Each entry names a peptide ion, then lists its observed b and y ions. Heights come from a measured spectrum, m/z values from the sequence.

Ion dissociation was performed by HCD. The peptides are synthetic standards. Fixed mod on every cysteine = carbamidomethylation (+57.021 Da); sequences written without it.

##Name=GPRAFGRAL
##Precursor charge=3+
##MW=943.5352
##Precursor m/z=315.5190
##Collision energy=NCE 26
m/z	I(rel)	ion
416.262	100	y4
395.738	52	y7++
444.264	51	y8++
563.330	17	y5
311.183	15	b3
371.709	11	b7++
382.220	11	b4
156.095	7	b3++
634.367	6	y6
203.139	4	y2
359.240	4	y3
132.102	3	y1
155.081	3	b2
282.169	2	y5++
407.228	2	b8++
$$$$

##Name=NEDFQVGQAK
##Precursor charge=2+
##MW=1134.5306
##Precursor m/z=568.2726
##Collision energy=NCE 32
m/z	I(rel)	ion
403.230	100	y4
147.113	68	y1
502.298	68	y5
892.452	67	y8
777.425	49	y7
244.093	46	b2
218.150	33	y2
359.120	32	b3
630.357	28	y6
346.208	8	y3
1021.495	6	y9
506.188	4	b4
389.216	3	y7++
$$$$

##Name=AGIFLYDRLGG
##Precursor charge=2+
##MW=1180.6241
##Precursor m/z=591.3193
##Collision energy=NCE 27
m/z	I(rel)	ion
680.336	100	y6
940.489	67	y8
793.420	63	y7
242.150	38	b3
389.218	23	b4
517.273	23	y5
470.748	13	y8++
502.302	10	b5
402.246	6	y4
936.494	6	b8
133.061	3	y2
468.751	3	b8++
527.290	3	y9++
665.366	2	b6
1049.578	2	b9
129.066	1	b2
246.145	1	y3
397.214	1	y7++
1053.573	1	y9
1110.594	1	y10
$$$$

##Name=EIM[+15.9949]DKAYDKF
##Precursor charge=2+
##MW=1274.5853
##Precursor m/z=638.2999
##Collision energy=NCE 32
m/z	I(rel)	ion
294.181	100	y2
1033.466	86	y8
517.237	75	y8++
886.430	68	y7
166.086	58	y1
643.309	56	y5
555.760	54	b9++
771.404	51	y6
243.134	47	b2
982.419	46	b8
409.208	42	y3
572.271	42	y4
704.328	32	b6
573.779	30	y9++
867.392	23	b7
390.169	18	b3
1110.514	11	b9
633.291	9	b5
386.205	7	y6++
505.196	5	b4
$$$$

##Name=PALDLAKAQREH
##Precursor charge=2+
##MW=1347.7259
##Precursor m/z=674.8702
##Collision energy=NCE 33
m/z	I(rel)	ion
397.208	100	b4
169.097	76	b2
839.448	75	y7
156.077	74	y1
768.411	66	y6
640.316	65	y5
1067.559	43	y9
952.532	41	y8
590.825	38	y10++
282.181	27	b3
626.344	26	y11++
569.279	20	y4
510.292	19	b5
1180.643	15	y10
476.770	14	y8++
534.283	14	y9++
581.329	13	b6
441.220	11	y3
597.336	10	b11++
1193.664	9	b11
1251.680	8	y11
709.424	6	b7
780.461	6	b8
285.119	5	y2
384.709	5	y6++
420.228	5	y7++
532.814	4	b10++
1064.621	3	b10
$$$$

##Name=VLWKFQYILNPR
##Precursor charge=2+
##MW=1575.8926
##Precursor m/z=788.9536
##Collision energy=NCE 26
m/z	I(rel)	ion
1050.573	100	y8
682.877	90	y10++
903.505	41	y7
589.838	33	y9++
272.172	31	y2
775.446	30	y6
386.215	26	y3
213.160	24	b2
1178.668	21	y9
499.299	18	y4
674.402	18	b5
612.383	17	y5
399.239	15	b3
739.419	15	y11++
1364.747	13	y10
802.461	11	b6
1191.693	10	b9
527.334	9	b4
1305.735	8	b10
1078.608	7	b8
965.524	5	b7
$$$$

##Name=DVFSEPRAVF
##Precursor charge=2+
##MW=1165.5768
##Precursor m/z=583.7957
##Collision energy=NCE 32
m/z	I(rel)	ion
589.346	100	y5
805.420	77	y7
952.489	75	y8
215.103	34	b2
718.388	22	y6
166.086	21	y1
362.171	6	b3
1001.505	6	b9
902.437	4	b8
449.203	2	b4
476.748	2	y8++
492.293	2	y4
265.155	1	y2
831.400	1	b7
$$$$

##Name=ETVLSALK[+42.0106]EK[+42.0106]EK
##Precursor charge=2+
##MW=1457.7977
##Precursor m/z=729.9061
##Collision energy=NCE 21
m/z	I(rel)	ion
1016.562	100	y8
745.409	52	y5
858.493	48	y6
929.530	47	y7
1129.646	41	y9
575.304	32	y4
330.166	31	b3
443.250	23	b4
565.327	23	y9++
614.861	18	y10++
446.261	13	y3
714.403	13	b7
147.113	11	y1
601.319	10	b6
884.509	10	b8
276.155	9	y2
530.282	8	b5
1228.715	8	y10
1312.699	8	b11
231.098	7	b2
508.785	6	y8++
1013.551	5	b9
1183.657	5	b10
665.385	2	y11++
$$$$

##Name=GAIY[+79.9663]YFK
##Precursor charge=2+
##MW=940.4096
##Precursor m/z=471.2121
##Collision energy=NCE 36
m/z	I(rel)	ion
700.274	100	y4
294.181	80	y2
147.113	68	y1
242.150	63	b3
457.245	38	y3
129.066	23	b2
813.358	23	y5
407.183	8	y5++
485.180	2	b4
$$$$

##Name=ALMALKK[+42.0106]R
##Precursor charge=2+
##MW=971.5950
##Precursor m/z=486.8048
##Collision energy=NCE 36
m/z	I(rel)	ion
788.481	100	y6
657.441	96	y5
586.404	53	y4
185.128	42	b2
473.319	40	y3
394.744	33	y6++
175.119	27	y1
329.224	22	y5++
316.169	21	b3
345.224	13	y2
293.705	12	y4++
451.286	10	y7++
387.206	7	b4
901.565	4	y7
$$$$

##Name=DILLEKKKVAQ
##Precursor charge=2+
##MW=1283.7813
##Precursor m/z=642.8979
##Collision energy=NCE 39
m/z	I(rel)	ion
229.118	100	b2
147.076	51	y1
342.202	45	b3
218.114	32	y2
445.277	22	y4
573.372	19	y5
830.509	19	y7
701.467	18	y6
472.300	14	y8++
528.842	13	y9++
943.594	12	y8
455.286	7	b4
1056.678	4	y9
351.237	3	y6++
840.519	3	b7
317.182	2	y3
415.758	2	y7++
484.811	2	b8++
534.345	2	b9++
584.329	2	b5
968.614	2	b8
1067.682	2	b9
569.863	1	b10++
712.424	1	b6
$$$$

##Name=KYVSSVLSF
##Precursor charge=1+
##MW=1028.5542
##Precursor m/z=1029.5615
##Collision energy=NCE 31
m/z	I(rel)	ion
664.366	100	b6
777.451	83	b7
565.298	46	b5
391.234	41	b3
864.483	36	b8
478.266	32	b4
253.118	10	y2
$$$$

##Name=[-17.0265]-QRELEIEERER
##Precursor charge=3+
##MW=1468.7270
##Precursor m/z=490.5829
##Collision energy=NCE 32
m/z	I(rel)	ion
295.156	100	y4++
416.220	59	y6++
639.310	54	b5
175.119	37	y1
601.804	34	y9++
881.436	26	b7
480.741	24	y7++
537.283	24	y8++
648.315	22	b10++
230.635	16	y3++
510.267	16	b4
583.794	13	b9++
268.140	11	b2
752.394	9	b6
359.678	7	y5++
397.183	7	b3
304.162	5	y2
589.305	3	y4
718.348	3	y5
1010.479	2	b8
320.158	1	b5++
$$$$